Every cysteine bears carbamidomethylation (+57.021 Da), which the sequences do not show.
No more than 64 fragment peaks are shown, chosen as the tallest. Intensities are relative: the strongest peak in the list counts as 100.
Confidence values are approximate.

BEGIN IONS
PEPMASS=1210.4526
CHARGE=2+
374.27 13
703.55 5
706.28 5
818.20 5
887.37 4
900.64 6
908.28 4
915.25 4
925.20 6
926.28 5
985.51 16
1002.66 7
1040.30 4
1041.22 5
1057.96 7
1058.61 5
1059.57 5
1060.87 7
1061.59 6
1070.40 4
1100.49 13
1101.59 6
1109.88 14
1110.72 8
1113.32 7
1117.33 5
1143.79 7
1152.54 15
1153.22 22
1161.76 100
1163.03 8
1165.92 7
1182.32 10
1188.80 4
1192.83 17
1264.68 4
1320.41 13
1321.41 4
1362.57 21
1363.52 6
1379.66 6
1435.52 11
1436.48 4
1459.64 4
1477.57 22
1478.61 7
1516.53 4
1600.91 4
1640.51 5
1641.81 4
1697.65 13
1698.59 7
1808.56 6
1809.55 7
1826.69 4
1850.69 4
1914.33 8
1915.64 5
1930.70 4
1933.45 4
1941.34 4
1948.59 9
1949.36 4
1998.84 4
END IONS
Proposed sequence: SNGYGDEGYDFDDS(ph)DSEIAVGK, moderate; SNGYGDEGYDFDDSDS(ph)EIAVGK, very low
Positional isomers that this scan does not fully resolve.
Observed mass: 2418.891 Da
Identified fragments, assuming the first: 374.27 (y(4)); 703.55 (y(7)); 706.28 (b(7)-NH3); 887.37 (y(9)-H3PO4); 985.51 (y(9)); 1002.66 (y(10)-H3PO4); 1040.30 (b(10)-H2O); 1041.22 (b(10)-NH3); 1060.87 (y(20)-H3PO4 2+); 1100.49 (y(10)); 1101.59 (y(10) isotope); 1109.88 (y(20) 2+); 1161.76 (precursor-H3PO4 2+); 1264.68 (y(12)-H3PO4); 1320.41 (b(12)); 1321.41 (b(12) isotope); 1362.57 (y(12)); 1363.52 (y(12) isotope); 1379.66 (y(13)-H3PO4); 1435.52 (b(13)); 1436.48 (b(13) isotope); 1459.64 (y(13)-H2O); 1477.57 (y(13)); 1478.61 (y(13) isotope); 1640.51 (y(14)); 1697.65 (y(15)); 1698.59 (y(15) isotope); 1826.69 (y(16)); 1915.64 (b(17)-H2O); 1948.59 (b(18)-H3PO4); 1998.84 (y(18))

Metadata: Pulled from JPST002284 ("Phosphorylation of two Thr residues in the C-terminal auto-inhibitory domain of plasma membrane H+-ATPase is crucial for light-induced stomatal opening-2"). Source species: Arabidopsis thaliana. Conditions of this sample: material: guard cell protoplasts; extract: phosphopeptide enrichment (HAMMOC titania). The protease here was trypsin. Spectra from LTQ Orbitrap. Fragments were measured at unit resolution, so match them within 0.5 m/z.